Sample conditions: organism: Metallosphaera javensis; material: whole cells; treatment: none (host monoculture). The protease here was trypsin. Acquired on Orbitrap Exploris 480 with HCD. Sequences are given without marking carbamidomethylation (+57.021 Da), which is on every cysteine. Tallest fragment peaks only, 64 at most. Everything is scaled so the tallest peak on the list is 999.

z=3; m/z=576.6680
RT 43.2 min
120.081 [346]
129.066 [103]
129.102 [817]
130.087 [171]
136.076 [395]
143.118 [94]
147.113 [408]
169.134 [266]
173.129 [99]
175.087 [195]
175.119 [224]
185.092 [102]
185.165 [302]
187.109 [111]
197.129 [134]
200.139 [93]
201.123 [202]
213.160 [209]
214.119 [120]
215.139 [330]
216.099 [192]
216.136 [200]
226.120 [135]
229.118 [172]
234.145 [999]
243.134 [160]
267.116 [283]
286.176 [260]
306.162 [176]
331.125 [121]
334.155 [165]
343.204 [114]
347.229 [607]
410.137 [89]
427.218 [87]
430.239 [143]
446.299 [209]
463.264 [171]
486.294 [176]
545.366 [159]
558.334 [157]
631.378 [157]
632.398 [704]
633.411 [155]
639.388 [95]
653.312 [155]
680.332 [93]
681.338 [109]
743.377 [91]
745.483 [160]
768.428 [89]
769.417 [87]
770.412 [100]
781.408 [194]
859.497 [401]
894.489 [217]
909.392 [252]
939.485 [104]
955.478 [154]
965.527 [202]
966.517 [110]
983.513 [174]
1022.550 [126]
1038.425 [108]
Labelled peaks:
147.113: y1 +K
234.145: y2 +S
347.229: y3 +I
446.299: y4 +V
545.366: y5 +V
632.398: y6 +S
745.483: y7 +I
214.119: b2 +VN
639.388: b6
768.428: b7 +E
983.513: b9 +TN
129.102: y1-H2O
130.087: y1-NH3
216.136: y2-H2O
215.139: y4-NH3 2+
286.176: internal SVV
427.218: internal PSIE
Hits: {"VNKPSIETNISVVISK": "99%"}
PTMs: none
Molecular formula: C76H134N20O25
Matched intensity: 41%
Bond coverage: 10 of 15
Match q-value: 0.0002
Order not shown by the fragments: V1-N2, K3-I6, T8-N9